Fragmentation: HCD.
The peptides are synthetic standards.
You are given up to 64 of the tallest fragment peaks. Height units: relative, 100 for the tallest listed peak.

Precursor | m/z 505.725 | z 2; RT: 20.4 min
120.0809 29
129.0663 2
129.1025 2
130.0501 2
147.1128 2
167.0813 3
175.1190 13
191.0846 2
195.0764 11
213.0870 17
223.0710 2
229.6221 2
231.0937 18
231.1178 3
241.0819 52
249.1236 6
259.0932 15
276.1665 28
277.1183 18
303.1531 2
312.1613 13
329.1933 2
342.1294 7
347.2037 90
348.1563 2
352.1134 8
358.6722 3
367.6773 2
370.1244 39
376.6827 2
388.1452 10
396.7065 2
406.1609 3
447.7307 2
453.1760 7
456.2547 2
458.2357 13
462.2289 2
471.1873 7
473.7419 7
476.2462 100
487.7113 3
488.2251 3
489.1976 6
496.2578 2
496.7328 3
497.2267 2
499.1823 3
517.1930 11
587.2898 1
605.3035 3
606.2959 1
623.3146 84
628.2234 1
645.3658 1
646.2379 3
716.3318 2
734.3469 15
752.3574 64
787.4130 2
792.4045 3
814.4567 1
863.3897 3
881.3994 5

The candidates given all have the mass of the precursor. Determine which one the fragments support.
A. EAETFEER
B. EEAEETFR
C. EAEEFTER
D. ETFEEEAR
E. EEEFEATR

Option E: EEEFEATR.

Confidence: very strong
Labelled peaks: 120.0809: imm F; 175.1190: y1; 229.6221: y4-H2O 2+; 241.0819: b2-H2O; 249.1236: int EF-CO; 259.0932: b2; 276.1665: y2; 277.1183: int EF; 303.1531: y5-H2O 2+; 312.1613: y5 2+; 329.1933: y3-H2O; 347.2037: y3; 348.1563: int FEA; 367.6773: y6-H2O 2+; 370.1244: b3-H2O; 376.6827: y6 2+; 406.1609: int EEF; 458.2357: y4-H2O; 476.2462: y4; 517.1930: b4-H2O; 605.3035: y5-H2O; 623.3146: y5; 646.2379: b5-H2O; 734.3469: y6-H2O; 752.3574: y6; 863.3897: y7-H2O; 881.3994: y7